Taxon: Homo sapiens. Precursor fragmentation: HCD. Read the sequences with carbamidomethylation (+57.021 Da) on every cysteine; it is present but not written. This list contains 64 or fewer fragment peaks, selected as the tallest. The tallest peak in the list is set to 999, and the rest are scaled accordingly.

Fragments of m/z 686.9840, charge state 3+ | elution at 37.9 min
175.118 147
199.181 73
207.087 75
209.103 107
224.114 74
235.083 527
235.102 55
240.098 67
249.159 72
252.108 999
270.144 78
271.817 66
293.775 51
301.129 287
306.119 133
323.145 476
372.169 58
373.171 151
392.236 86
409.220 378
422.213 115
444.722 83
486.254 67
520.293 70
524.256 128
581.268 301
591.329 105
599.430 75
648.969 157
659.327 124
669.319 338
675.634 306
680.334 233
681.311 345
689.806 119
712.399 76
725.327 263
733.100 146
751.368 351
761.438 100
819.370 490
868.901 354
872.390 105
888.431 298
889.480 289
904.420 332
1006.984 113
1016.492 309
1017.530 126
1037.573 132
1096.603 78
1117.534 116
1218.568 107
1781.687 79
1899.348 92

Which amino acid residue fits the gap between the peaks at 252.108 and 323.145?
Peak-to-peak difference 71.037; matches alanine (A), residue mass 71.037.

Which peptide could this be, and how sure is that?
NHAVSTACTTGAHAVGDSFR
Confidence: almost certain
Lower-ranked matches: none

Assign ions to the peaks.
175.12 [y1]; 209.10 [internal-HA]; 224.11 [a2]; 235.08 [b2-NH3]; 252.11 [b2]; 306.12 [b3-NH3]; 323.15 [b3]; 409.22 [y3]; 422.21 [b4]; 444.72 [y8²⁺]; 581.27 [y5]; 648.97 [y19³⁺]; 680.33 [y6]; 681.31 [p-NH3³⁺]; 689.81 [y13²⁺]; 725.33 [y14²⁺]; 751.37 [y7]; 819.37 [y16²⁺]; 868.90 [y17²⁺]; 888.43 [y8]; 904.42 [y18²⁺]; 1016.49 [y10]; 1117.53 [y11]; 1218.57 [y12]